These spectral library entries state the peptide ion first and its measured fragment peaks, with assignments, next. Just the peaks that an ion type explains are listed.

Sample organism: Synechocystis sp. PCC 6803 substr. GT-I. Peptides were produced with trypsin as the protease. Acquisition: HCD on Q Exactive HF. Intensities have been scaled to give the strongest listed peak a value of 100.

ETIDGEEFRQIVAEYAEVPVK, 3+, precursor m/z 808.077
169.134,9 int(VP-CO)
197.129,11 int(VP)
201.087,11 int(AE)
203.103,16 a2
213.087,33 b2-H2O
229.118,10 int(ID)
231.098,23 b2
302.099,7 int(DGE)
326.171,18 b3-H2O
343.234,100 y3
364.150,12 int(AEY)
441.197,11 b4-H2O
442.302,27 y4
571.345,11 y5
603.275,10 b10(2+)
642.382,22 y6
805.446,34 y7
824.957,12 y14(2+)
889.478,14 y15(2+)
934.489,21 y8
982.510,40 y17(2+)
1005.526,52 y9
1040.024,66 y18(2+)
1059.475,11 b9-H2O
1096.566,29 y19(2+)
1104.594,26 y10
1187.531,30 b10-H2O
1205.544,10 b10
1300.618,16 b11-H2O
Certainty: 99%

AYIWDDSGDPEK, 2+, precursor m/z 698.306
136.076,64 imm. Y
147.113,13 y1
159.092,16 imm. W
207.113,86 a2
235.108,100 b2
348.192,15 b3
373.208,71 y3
632.289,18 y6
747.313,21 y7
862.343,57 y8
1048.421,99 y9
1161.509,28 y10
Certainty: 99%